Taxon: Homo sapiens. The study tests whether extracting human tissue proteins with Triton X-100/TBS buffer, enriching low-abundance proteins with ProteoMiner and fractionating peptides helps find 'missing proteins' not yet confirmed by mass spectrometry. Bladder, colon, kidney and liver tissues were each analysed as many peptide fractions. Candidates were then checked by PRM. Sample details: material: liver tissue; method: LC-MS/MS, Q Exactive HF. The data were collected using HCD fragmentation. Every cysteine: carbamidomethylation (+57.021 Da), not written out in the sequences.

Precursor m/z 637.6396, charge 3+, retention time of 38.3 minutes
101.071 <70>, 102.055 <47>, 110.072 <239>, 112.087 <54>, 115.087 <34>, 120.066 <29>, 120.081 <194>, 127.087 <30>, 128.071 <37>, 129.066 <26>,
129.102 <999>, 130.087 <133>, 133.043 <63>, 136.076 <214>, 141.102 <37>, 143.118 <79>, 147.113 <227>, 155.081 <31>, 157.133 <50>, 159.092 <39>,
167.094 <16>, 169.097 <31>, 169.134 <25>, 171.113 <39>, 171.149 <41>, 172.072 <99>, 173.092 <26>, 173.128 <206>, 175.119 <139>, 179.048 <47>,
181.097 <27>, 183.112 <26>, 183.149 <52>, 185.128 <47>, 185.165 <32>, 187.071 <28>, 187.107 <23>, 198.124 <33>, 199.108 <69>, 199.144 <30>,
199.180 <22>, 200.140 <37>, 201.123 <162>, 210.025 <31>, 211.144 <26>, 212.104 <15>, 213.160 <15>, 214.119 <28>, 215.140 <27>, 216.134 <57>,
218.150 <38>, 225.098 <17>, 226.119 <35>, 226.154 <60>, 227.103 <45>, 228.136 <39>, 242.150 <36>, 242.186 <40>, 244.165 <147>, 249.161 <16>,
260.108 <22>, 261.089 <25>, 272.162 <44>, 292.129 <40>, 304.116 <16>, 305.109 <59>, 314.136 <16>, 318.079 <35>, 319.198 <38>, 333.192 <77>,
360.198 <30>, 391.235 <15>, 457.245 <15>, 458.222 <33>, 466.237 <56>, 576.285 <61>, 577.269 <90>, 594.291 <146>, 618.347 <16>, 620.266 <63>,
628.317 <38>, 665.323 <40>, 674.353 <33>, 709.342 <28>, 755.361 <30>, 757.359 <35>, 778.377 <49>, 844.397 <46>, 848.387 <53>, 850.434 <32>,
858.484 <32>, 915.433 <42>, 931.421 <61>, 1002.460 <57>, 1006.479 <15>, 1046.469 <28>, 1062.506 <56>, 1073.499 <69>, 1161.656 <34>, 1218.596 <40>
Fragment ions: {"147.11": "y1 +K", "218.15": "y2 +A", "319.20": "y3 +T", "618.35": "y6 +AVE", "778.38": "y7 +C", "915.43": "y8 +H", "458.22": "y8(2+)", "1062.51": "y9 +F", "1218.60": "y11 +GV", "755.36": "y13(2+) +YQ", "848.39": "y15(2+) +GE", "216.13": "b2 +SK", "129.10": "y1-H2O", "130.09": "y1-NH3", "200.14": "y2-H2O", "201.12": "y2-NH3", "665.32": "y12-NH3(2+)", "198.12": "b2-H2O", "199.11": "b2-NH3", "101.07": "imm Q", "102.06": "imm E", "110.07": "imm H", "120.08": "imm F", "133.04": "imm C(cam)", "136.08": "imm Y"}
Leading candidate: SKGEYQGVFHCAVETAK [firm, 99%]
Modified residues: only the fixed ones
Monoisotopic mass: 1909.8992 Da
Error: -1.2 ppm
Protein match: Mitochondrial dicarboxylate carrier (SLC25A10, Q9UBX3)
Taxon: Homo sapiens
Observed mass: 1909.897 Da
Residues the ladder does not order: S1-K2, G3-E4, Y5-Q6, G7-V8, A12-E14